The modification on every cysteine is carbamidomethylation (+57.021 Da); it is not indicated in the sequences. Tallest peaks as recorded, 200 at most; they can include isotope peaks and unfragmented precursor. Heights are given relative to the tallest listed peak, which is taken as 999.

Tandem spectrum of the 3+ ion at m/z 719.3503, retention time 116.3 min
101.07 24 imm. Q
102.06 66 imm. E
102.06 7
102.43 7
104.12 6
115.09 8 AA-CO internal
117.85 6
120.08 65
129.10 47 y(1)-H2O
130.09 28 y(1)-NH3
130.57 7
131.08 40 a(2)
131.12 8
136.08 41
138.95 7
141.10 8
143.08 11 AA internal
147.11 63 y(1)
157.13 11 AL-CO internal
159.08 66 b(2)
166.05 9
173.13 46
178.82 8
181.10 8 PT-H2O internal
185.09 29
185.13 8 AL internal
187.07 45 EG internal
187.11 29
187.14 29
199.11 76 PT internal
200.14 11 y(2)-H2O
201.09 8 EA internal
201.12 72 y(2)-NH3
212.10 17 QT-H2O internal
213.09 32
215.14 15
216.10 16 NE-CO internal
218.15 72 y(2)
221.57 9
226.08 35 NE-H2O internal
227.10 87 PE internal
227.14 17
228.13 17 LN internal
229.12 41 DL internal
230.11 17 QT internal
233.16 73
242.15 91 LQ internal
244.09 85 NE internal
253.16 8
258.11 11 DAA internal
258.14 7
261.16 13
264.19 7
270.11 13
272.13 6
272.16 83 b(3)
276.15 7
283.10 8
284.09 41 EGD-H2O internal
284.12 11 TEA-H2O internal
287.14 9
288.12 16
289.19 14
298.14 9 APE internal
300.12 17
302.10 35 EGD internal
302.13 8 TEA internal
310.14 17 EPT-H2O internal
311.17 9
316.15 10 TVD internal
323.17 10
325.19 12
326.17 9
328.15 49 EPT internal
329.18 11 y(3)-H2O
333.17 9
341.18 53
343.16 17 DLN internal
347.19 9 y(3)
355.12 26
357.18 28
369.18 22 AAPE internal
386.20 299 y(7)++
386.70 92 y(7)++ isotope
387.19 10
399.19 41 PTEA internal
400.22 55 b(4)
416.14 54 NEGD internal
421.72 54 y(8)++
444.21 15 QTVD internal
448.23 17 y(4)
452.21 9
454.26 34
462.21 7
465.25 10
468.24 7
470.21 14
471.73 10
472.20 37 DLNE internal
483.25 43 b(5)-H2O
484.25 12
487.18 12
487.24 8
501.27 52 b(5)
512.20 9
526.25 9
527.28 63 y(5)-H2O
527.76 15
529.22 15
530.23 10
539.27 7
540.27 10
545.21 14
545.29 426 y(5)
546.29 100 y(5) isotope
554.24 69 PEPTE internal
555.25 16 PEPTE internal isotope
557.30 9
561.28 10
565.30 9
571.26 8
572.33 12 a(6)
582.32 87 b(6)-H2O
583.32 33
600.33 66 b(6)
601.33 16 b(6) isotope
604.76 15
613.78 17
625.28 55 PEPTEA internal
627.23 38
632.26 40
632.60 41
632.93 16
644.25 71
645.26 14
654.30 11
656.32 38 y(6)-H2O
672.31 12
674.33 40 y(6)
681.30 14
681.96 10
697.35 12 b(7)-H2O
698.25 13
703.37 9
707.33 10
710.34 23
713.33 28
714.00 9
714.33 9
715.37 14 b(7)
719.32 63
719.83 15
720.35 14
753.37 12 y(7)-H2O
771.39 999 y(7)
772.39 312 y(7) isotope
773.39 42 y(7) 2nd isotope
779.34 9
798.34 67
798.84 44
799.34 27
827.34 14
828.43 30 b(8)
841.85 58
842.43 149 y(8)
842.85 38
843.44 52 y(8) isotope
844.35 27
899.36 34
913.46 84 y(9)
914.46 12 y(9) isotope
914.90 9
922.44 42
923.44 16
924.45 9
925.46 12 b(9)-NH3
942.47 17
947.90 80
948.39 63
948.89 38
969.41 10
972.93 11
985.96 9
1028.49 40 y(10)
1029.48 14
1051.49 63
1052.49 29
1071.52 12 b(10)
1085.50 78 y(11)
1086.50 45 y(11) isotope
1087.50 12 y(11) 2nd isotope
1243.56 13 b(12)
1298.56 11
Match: SALQTVDLNEGDAAPEPTEAK (near certain)
Mods: none | Chemical formula: C90H146N24O37 | Theoretical neutral mass: 2155.0281 Da | Error: +0.5 ppm | Protein: Breast carcinoma-amplified sequence 1 (BCAS1, O75363) | Species: Homo sapiens | Precursor neutral mass: 2155.029 Da | Order not shown by the fragments: S1-A2, N9-E10

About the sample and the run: The specimen is from Homo sapiens. Sample details: material: colorectal tissue, microdissected cells (FFPE); clinical group: normal mucosa. The peptide ions were fragmented by HCD.